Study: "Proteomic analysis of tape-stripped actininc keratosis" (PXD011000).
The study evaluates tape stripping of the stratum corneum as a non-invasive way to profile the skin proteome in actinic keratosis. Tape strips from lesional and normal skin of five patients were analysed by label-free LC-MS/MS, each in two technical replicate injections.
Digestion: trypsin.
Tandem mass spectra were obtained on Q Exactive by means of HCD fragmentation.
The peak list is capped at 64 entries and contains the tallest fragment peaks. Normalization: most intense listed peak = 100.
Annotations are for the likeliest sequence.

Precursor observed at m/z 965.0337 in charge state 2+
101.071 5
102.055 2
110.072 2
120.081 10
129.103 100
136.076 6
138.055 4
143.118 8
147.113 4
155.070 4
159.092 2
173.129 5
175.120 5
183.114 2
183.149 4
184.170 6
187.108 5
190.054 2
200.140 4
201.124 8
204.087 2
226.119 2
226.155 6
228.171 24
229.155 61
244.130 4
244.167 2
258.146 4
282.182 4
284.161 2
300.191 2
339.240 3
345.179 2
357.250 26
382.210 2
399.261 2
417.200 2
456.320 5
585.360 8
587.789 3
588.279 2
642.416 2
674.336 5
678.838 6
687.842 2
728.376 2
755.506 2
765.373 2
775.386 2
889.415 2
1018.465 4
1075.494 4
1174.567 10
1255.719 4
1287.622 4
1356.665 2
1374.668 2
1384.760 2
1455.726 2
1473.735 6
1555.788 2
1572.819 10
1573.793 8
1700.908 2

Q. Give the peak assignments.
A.
ion	m/z
y_2 +PL	229.155
y_3 +K	357.250
y_4 +V	456.320
y_6 +SV	642.416
y_7 +L	755.506
y_12	1255.719
y_13 +E	1384.760
b_2 +IS	201.124
b_4 +TD	417.200
b_6 +KE	674.336
b_7 +T	775.386
b_8 +N	889.415
b_9 +E	1018.465
b_10 +G	1075.494
b_11 +V	1174.567
b_11(2+)	587.789
b_12 +L	1287.622
b_13 +S	1374.668
b_13(2+)	687.842
b_14 +V	1473.735
b_15 +V	1572.819
b_16 +K	1700.908
y_3-H2O	339.240
b_2-H2O	183.114
b_3-H2O	284.161
b_13-H2O	1356.665
b_13-H2O(2+)	678.838
b_14-H2O	1455.726
b_14-H2O(2+)	728.376
b_15-NH3	1555.788
a_2	173.129
internal SV	187.108
internal KP	226.155
internal VK	228.171
internal DK	244.130
internal KE	258.146
internal VLS-H2O	282.182
internal VLS	300.191
internal TDK	345.179
internal VLSV	399.261
Imm-E	102.055

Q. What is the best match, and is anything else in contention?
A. {"ISTDKETNEGVLSVVKPL": "99%"}

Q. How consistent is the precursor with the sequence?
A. A theoretical m/z of 965.0306 puts the error at +3.2 ppm.

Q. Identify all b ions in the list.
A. b2, b4, b6, b7, b8, b9, b10, b11, b12, b13, b14, b15 and b16.

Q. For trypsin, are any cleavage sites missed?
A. The sequence shows 1: after K5.